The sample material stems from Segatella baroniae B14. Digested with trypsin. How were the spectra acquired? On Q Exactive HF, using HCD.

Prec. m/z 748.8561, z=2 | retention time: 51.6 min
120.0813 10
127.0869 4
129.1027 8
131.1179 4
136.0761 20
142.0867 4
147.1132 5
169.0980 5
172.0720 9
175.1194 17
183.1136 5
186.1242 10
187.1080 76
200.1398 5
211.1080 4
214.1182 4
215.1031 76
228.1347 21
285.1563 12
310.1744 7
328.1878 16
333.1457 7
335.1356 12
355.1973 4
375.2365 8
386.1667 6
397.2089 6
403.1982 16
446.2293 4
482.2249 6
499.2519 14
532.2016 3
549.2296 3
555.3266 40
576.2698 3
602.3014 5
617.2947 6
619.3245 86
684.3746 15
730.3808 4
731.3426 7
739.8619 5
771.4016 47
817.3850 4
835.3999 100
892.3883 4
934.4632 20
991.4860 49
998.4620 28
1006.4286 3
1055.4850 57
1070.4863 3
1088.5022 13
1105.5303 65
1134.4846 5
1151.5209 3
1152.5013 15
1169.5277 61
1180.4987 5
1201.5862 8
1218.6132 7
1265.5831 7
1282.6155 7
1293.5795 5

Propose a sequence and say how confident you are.
DVINGYSEPM(ox)SIR - confident

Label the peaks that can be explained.
175.1194 y1 | 375.2365 y3 | 619.3245 y5 | 835.3999 y7 | 998.4620 y8 | 1055.4850 y9 | 1169.5277 y10 | 1282.6155 y11 | 215.1031 b2 | 328.1878 b3 | 499.2519 b5 | 555.3266 y5-64 | 602.3014 y5-17 | 771.4016 y7-64 | 817.3850 y7-18 | 934.4632 y8-64 | 991.4860 y9-64 | 1105.5303 y10-64 | 1151.5209 y10-18 | 1152.5013 y10-17 | 1218.6132 y11-64 | 1265.5831 y11-17 | 310.1744 b3-18 | 482.2249 b5-17 | 731.3426 b7-18 | 187.1080 a2 | 172.0720 NG internal | 200.1398 IN-28 internal | 228.1347 IN internal | 285.1563 ING internal | 335.1356 NGY internal | 136.0761 Y immonium

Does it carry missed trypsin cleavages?
None present.

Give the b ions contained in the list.
b2, b3 and b5.

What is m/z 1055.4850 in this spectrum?
m/z 1055.4850 is assigned as y9, that is, the last 9 residues (GYSEPMSIR), charge 1+.